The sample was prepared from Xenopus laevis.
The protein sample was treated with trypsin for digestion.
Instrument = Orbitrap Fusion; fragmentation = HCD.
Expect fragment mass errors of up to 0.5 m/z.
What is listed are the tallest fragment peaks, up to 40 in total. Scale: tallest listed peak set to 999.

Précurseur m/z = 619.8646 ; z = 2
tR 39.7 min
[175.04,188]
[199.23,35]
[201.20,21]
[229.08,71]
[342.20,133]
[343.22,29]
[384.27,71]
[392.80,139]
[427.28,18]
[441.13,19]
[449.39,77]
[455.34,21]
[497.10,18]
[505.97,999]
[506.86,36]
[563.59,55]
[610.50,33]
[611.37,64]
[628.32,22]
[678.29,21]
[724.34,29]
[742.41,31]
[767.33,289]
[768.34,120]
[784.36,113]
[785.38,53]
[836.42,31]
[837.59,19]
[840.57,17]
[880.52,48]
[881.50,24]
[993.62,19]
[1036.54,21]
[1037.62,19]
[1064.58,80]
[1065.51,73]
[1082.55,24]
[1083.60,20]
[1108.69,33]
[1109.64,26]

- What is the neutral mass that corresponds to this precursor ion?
  It comes to 1237.715 Da, via (m/z − 1.00728) × 2.

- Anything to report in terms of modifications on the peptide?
  Modifications to report: none.

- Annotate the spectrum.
  175.04 y1, 201.20 a2, 229.08 b2, 342.20 b3, 392.80 y6(2+), 427.28 a4, 449.39 y7(2+), 455.34 b4, 505.97 y8(2+), 767.33 y6-NH3, 768.34 y6-NH3 isotope, 784.36 y6, 785.38 y6 isotope, 880.52 y7-NH3, 881.50 y7-NH3 isotope, 1036.54 a9, 1064.58 b9, 1108.69 y9-NH3, 1109.64 y9-NH3 isotope

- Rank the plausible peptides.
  {"IDIIPNRLER": "98%"}

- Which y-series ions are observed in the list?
  y1, y6, y7 and y8.

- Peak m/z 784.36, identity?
  m/z 784.36 is y6: the last 6 residues (PNRLER), charge 1+.

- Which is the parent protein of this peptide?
  Heat shock cognate protein HSP 90-beta (hsp90ab1, Q6AZV1), residues 73 to 82 (shared; other genes: 1).

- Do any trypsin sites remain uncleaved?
  Yes: after R7 (1 in all).